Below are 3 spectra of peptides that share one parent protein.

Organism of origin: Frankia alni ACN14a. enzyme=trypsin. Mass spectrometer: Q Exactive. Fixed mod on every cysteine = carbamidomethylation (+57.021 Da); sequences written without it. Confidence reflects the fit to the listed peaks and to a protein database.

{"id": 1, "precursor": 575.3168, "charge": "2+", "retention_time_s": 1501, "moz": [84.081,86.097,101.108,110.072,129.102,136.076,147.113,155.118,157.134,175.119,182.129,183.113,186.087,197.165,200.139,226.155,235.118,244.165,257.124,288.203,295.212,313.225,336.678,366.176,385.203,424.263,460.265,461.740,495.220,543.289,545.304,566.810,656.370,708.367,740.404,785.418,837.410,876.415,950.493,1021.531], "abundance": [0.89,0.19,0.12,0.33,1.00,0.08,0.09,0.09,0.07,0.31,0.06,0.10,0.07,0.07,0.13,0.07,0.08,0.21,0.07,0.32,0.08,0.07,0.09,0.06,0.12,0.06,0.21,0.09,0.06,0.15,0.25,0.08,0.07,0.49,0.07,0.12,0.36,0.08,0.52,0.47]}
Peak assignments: 175.119 -> y1 +R; 288.203 -> y2 +L; 545.304 -> y5 +GAE; 708.367 -> y6 +Y; 837.410 -> y7 +E; 950.493 -> y8 +L; 1021.531 -> y9 +A; 200.139 -> b2 +KA; 313.225 -> b3 +L; 182.129 -> b2-H2O; 183.113 -> b2-NH3; 295.212 -> b3-H2O; 101.108 -> a1; 84.081 -> imm. K-NH3; 86.097 -> imm. L/I; 136.076 -> imm. Y
Hits:
1. KALEYGAELR (prob. 99%)

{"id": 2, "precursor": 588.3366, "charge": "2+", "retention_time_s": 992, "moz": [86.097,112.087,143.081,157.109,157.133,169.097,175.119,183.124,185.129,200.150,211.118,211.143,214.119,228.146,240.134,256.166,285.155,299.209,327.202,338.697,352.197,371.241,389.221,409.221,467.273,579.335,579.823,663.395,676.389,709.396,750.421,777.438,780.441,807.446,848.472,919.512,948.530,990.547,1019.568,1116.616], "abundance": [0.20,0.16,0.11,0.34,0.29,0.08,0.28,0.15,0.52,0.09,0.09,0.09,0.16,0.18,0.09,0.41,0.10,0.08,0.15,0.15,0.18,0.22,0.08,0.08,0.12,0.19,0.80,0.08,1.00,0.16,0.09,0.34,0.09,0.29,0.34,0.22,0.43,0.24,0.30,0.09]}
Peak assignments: 175.119 -> y1 +R; 709.396 -> y7; 780.441 -> y8 +A; 948.530 -> y10 +PA; 1019.568 -> y11 +A; 228.146 -> b2 +RA; 467.273 -> b5 +PAA; 663.395 -> b7 +PV; 750.421 -> b8 +S; 807.446 -> b9 +G; 157.109 -> y1-H2O; 352.197 -> y3-NH3; 409.221 -> y4-NH3; 211.118 -> b2-NH3; 200.150 -> a2; 579.335 -> precursor-H2O 2+; 579.823 -> precursor-NH3 2+; 240.134 -> internal APA; 112.087 -> imm. R-NH3
Hits:
1. RAPAAPVSGPPR (prob. 99%)

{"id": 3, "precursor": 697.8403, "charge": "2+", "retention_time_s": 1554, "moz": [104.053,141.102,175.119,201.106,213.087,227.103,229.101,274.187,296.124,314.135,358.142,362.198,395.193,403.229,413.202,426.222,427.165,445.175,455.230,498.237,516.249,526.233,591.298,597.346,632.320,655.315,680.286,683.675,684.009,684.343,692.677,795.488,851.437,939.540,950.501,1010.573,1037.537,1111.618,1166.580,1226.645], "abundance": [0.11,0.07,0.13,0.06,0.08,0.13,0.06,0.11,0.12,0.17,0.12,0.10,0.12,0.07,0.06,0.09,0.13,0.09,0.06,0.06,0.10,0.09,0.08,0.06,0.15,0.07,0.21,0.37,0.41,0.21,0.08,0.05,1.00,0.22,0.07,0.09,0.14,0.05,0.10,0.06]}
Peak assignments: 175.119 -> y1 +R; 274.187 -> y2 +V; 403.229 -> y3 +E; 655.315 -> y5 +HD; 851.437 -> y7 +PV; 426.222 -> y7 2+; 950.501 -> y8 +V; 1037.537 -> y9 +S; 1166.580 -> y10 +E; 632.320 -> y11 2+ +P; 229.101 -> b2 +MP; 358.142 -> b3 +E; 445.175 -> b4 +S; 427.165 -> b4-H2O; 526.233 -> b5-H2O; 201.106 -> a2; 227.103 -> internal PE; 296.124 -> internal PES-H2O; 314.135 -> internal PES; 413.202 -> internal PESV; 104.053 -> imm. M
Hits:
1. MPESVPVHDEVR (prob. 99%)

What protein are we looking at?
ABC transporter ATP-binding protein (FRAAL1581, Q0RQD9).

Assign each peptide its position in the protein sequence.
MPESVPVHDEVR (71-82), KALEYGAELR (365-374), RAPAAPVSGPPR (840-851).

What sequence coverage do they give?
4% (34 of 851 residues).